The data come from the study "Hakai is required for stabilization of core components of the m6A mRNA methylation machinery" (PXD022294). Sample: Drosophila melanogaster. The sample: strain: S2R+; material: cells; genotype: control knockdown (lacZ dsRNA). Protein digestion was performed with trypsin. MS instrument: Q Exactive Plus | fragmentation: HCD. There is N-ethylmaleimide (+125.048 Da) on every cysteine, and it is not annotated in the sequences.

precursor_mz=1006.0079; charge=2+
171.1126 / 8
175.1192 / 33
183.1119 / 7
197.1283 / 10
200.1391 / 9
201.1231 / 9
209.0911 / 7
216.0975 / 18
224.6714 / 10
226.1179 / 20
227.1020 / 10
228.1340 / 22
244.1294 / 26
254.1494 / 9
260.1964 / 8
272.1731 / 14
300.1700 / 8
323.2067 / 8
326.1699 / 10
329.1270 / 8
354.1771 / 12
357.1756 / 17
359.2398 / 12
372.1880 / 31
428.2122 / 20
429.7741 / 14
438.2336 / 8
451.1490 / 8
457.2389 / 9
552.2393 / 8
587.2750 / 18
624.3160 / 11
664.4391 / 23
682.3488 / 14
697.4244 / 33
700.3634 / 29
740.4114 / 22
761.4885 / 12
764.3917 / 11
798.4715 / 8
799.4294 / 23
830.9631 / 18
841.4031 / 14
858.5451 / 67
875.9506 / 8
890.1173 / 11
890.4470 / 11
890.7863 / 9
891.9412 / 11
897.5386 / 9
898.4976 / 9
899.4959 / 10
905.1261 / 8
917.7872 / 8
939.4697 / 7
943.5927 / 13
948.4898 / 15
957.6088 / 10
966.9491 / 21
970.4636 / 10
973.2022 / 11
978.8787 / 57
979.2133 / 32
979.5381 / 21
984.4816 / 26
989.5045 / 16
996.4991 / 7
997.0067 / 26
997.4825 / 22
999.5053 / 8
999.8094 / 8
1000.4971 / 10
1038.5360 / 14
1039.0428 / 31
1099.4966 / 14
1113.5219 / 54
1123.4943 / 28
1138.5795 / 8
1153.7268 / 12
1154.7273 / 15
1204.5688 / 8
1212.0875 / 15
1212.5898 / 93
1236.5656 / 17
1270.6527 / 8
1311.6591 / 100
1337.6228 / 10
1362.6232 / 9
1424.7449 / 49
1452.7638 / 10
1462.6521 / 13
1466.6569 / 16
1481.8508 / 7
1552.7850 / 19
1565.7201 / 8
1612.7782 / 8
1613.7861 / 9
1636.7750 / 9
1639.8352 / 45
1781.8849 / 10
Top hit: DKQSQIVVEEDYAFLAR (99%)
Chemical formula: C89H139N23O30
Calculated mass: 2010.0058 Da
Bond coverage: 11 of 16
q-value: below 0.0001
Source protein: Midasin (Dmel\CG13185, A8DYB0)
Residues: 3619-3635
Neutral mass: 2010.001 Da
Peak identities:
y1	175.1192
y3	359.2398
y6	740.4114
y8	984.4816
y9	1113.5219
y10	1212.5898
y11	1311.6591
y12	1424.7449
y14	1639.8352
y16^2	948.4898
b2	244.1294
b3	372.1880
b5	587.2750
b6	700.3634
b7	799.4294
b8	898.4976
b2-H2O	226.1179
b2-NH3	227.1020
b3-H2O	354.1771
b6-H2O	682.3488
b10-H2O	1138.5795
parent-H2O^2	997.0067
internal QS	216.0975
internal QSQI	457.2389
b8 isotope	899.4959